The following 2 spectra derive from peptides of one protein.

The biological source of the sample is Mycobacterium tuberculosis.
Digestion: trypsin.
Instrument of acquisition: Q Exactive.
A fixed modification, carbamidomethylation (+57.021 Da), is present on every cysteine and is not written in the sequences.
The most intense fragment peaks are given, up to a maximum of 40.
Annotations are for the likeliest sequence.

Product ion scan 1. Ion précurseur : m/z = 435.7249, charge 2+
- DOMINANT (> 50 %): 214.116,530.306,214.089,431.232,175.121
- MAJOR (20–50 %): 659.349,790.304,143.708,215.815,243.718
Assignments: 175.121 [y1], 431.232 [y3], 530.306 [y4], 659.349 [y5]
First choice: NPEVQQR
Confidence in the match: confident, 99%
Close rivals: n/a

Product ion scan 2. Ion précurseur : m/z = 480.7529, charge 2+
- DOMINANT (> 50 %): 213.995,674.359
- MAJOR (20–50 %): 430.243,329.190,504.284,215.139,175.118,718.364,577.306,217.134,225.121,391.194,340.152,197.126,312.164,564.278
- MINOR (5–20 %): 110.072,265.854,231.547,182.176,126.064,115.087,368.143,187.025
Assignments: 175.118 [y1], 215.139 [a2], 225.121 [b2-H2O], 340.152 [b3-H2O], 391.194 [y3], 504.284 [y4], 718.364 [y6]
First choice: ELDVLTDR
Confidence in the match: confident, 98%
Close rivals: n/a

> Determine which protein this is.
Oxygen sensor histidine kinase response regulator DevS/DosS (devS, P9WGK3).

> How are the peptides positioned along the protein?
ELDVLTDR (380-387), NPEVQQR (418-424).

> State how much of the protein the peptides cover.
15 of 578 residues (3%).